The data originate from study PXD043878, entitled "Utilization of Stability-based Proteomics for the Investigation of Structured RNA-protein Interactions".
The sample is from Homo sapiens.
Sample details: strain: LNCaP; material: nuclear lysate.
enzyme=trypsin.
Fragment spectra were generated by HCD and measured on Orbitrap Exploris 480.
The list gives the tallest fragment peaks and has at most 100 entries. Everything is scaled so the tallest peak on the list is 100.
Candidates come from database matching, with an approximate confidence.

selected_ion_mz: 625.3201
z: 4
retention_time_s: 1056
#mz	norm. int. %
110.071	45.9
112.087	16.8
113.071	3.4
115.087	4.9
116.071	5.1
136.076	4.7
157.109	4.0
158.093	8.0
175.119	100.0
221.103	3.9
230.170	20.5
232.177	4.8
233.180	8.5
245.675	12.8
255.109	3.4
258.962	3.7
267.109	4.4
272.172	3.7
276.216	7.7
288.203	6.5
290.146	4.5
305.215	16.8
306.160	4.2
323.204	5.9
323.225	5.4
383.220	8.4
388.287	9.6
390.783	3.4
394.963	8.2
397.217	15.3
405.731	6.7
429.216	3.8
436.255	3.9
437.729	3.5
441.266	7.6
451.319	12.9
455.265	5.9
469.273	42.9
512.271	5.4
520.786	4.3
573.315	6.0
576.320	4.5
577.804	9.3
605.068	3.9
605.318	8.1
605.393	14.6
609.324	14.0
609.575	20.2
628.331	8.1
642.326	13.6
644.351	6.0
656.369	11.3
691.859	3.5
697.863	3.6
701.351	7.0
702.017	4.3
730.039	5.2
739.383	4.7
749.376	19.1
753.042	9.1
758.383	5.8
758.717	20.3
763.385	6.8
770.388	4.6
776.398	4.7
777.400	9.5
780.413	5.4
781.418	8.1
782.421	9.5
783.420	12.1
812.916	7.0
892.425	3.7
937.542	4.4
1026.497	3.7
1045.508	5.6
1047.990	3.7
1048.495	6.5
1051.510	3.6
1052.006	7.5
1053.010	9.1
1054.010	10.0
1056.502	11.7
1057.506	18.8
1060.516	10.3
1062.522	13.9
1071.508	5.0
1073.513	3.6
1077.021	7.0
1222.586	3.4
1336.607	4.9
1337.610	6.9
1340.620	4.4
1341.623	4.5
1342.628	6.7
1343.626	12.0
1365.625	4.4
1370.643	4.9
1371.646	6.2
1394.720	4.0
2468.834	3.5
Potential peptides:
1. (tmtpro)-M(ox)REHVMNEVDTNK(tmtpro)DR - 0.98
Share of listed intensity explained: 34%
Bond coverage: 7 of 14
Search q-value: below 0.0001
Protein match: Nucleobindin-2 (NUCB2, P80303)
Protein positions: 297-311
Organism: Homo sapiens
Precursor neutral mass: 2497.251 Da
Order not fixed by the main ion series: M1-H4, N7-E8, V9-D10, T11-K13
Matched peaks: imm. H 110.07, imm. R-NH3 112.09, y1-H2O 157.11, y1-NH3 158.09, y1 175.12, y2 290.15, tag ion 305.22, b4-NH3 2+ 429.22, b4 2+ 437.73, y5 2+ 469.27, y7 2+ 576.32, precursor-CH4SO 4+ 609.32, precursor-CH4SO 4+ M+1 609.58, y9 2+ 697.86, y10 2+ 763.39, y11 2+ 812.92, y5 937.54, y9 1394.72